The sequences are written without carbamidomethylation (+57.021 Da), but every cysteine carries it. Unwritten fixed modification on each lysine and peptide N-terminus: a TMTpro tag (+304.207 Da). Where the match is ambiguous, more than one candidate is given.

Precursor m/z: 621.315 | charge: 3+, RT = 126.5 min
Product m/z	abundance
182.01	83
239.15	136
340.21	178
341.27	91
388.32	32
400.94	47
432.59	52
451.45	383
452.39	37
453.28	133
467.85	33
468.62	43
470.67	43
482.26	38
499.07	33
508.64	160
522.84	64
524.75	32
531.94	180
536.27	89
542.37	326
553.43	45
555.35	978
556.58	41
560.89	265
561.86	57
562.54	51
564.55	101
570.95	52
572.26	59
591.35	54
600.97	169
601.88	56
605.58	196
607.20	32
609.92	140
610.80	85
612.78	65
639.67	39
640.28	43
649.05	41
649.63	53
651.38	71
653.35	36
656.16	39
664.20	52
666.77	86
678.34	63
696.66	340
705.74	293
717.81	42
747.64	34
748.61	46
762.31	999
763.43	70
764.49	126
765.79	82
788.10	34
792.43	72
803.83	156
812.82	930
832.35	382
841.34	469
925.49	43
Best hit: HGGEDYVFSLLTGY - 99%
PTMs: only the fixed ones; Formula: C80[13C]7H125N17[15N]2O26; Calculated mass: 1860.9219 Da; Matched intensity: 43%; Cleavages seen: 7 of 13; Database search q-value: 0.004; Taxon: Mus musculus; Measured neutral mass: 1860.923 Da; Order not fixed by the main ion series: H1-V7
Fragment annotation: 182.01 is y1, 239.15 is y2, 340.21 is y3, 453.28 is y4, 531.94 is b7^2+, 605.58 is b8^2+, 649.05 is b9^2+, 653.35 is y6, 696.66 is b10-18^2+, 705.74 is b10^2+, 762.31 is b11^2+, 812.82 is b12^2+, 841.34 is b13^2+

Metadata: Taxon: Mus musculus. Conditions of this sample: material: retina; mixed conditions: nine mouse strains at 4, 12 and 18 months, both sexes, plus pooled carrier channel. The proteins underwent trypsin digestion. The spectra come from Orbitrap Eclipse, and fragmentation was by CID. MS2 resolution: low (0.5 m/z tolerance).